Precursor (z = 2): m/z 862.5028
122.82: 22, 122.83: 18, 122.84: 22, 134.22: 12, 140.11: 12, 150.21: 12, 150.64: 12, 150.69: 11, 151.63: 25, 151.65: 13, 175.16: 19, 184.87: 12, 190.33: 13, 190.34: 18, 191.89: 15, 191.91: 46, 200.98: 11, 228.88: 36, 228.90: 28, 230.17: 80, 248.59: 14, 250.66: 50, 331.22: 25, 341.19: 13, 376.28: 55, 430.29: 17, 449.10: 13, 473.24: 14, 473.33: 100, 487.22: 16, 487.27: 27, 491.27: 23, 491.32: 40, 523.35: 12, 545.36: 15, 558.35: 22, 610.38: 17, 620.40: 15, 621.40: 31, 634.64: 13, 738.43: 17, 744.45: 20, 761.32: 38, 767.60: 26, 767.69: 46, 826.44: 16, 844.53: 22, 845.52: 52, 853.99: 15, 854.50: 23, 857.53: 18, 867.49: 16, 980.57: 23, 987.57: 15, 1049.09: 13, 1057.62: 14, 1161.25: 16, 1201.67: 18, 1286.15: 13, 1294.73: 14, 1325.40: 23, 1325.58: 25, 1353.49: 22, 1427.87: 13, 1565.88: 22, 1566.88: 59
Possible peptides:
1. (tmt)-TVQSVLEQSFK(tmt), 99%
Molecular formula: C72[13C]8H132N16[15N]2O23
Theoretical neutral mass: 1722.9922 Da
Error: -0.7 ppm
Bond coverage: 9 of 10
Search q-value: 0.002
Peptide ends: one end was not made by the enzyme
Residues whose order the peaks leave open: S4-V5
Marked peaks: 230.17 is tag ion; 331.22 is b1; 376.28 is y1; 430.29 is b2; 523.35 is y2; 558.35 is b3; 610.38 is y3; 738.43 is y4; 744.45 is b5; 853.99 is parent-NH3 2+; 854.50 is parent-NH3 2+ isotope; 857.53 is b6; 867.49 is y5; 980.57 is y6; 1201.67 is b9; 1294.73 is y9

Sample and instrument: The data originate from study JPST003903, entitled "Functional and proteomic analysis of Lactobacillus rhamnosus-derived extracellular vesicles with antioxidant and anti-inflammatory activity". This sample is of Lacticaseibacillus rhamnosus origin. Sample details: strain: BS-Pro-8 (KCTC 15876BP); material: bacterial vesicles (extracellular vesicles and cell-derived vesicles, pooled); method: TMT 6-plex, nano-LC C18, Orbitrap Exploris 480; tmt channels: extracellular vesicles and cell-derived vesicles. Proteins were cut into peptides with trypsin. The experiment used HCD for fragmentation.